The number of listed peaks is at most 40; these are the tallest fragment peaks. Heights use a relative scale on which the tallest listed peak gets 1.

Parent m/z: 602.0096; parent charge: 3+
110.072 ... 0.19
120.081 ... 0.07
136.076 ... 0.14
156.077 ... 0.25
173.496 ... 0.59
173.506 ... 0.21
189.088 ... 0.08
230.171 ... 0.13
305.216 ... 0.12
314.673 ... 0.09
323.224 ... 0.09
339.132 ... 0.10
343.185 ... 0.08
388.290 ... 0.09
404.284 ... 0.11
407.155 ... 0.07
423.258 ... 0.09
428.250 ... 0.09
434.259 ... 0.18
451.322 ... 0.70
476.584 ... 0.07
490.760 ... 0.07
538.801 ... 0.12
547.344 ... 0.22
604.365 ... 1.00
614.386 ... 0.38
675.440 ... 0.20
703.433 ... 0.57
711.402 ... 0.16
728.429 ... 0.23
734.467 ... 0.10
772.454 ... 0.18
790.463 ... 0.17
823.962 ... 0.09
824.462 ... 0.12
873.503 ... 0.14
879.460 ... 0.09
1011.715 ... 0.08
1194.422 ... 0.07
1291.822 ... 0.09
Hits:
* [+304.2071]-ELGVSTNANYK[+304.2071]: secure
Calculated monoisotopic mass: 1803.0024 Da; Share of listed intensity explained: 59%; From protein: Ubiquitin-like domain-containing CTD phosphatase 1 (Ublcp1, Q8BGR9); Residues: 196-206; Organism: Mus musculus
Peak assignments: Y immonium (136.08) | internal ST (189.09) | cleaved tag (305.22) | b1+ (434.26) | y1+ (451.32) | b2+ (547.34) | b3+ (604.37) | y2+ (614.39) | a4+ (675.44) | b4+ (703.43) | y3-NH3+ (711.40) | y3+ (728.43) | b5-H2O+ (772.45) | b5+ (790.46) | b6-H2O+ (873.50)

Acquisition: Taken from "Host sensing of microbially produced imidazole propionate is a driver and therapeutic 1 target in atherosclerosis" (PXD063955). The sample originates from Mus musculus. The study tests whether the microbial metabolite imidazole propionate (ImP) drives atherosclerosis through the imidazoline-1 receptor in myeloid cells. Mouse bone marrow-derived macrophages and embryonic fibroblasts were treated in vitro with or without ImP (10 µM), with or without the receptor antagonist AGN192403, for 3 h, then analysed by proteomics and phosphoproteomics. The peptides result from digestion with trypsin. Recorded with HCD fragmentation (instrument: Orbitrap Fusion).